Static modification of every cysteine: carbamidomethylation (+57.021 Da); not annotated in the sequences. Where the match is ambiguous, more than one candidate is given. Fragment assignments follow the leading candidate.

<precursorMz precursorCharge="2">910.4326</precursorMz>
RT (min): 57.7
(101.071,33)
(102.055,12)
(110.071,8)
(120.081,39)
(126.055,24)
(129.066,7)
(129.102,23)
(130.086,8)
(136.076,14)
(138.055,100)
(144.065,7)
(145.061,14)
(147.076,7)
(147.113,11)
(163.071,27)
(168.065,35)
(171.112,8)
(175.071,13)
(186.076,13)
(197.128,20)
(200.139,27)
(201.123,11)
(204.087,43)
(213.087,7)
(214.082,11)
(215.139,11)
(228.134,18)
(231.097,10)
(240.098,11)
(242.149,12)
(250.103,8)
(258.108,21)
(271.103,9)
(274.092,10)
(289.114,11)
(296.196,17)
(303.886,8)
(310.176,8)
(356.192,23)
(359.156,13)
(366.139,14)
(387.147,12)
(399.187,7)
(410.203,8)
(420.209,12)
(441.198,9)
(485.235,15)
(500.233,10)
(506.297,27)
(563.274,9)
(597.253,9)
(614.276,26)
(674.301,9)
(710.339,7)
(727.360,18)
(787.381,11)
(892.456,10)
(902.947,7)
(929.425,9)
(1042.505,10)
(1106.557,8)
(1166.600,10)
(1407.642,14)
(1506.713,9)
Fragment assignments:
163.071 → y2
250.103 → y3
420.209 → y5
228.134 → b2
356.192 → b3
485.235 → b4
614.276 → b5
727.360 → b6
929.425 → b8
1042.505 → b9
145.061 → y2-H2O
289.114 → y4-H2O
597.253 → b5-NH3
710.339 → b6-NH3
200.139 → a2
359.156 → internal-TEQ
500.233 → internal-LQEE
101.071 → Imm-Q
102.055 → Imm-E
ID: NLQEEISDLTEQLGSSG
Certainty: secure, 99%
Not ruled out: none close
PTMs: none
Calculated monoisotopic mass: 1818.8483 Da
Mass error: +1.3 ppm
Intensity explained: 31%
Measured neutral mass: 1818.851 Da
Residues whose order the peaks leave open: N1-L2, S7-D8, T10-Q12, L13-G14, S16-G17

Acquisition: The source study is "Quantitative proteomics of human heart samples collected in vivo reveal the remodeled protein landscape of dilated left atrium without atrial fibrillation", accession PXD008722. The sample was taken from Homo sapiens. Experimental condition: material: right atrium biopsy; clinical group: mitral valve regurgitation; fraction: 4. Enzyme: trypsin. Which instrument and fragmentation? Q Exactive and HCD.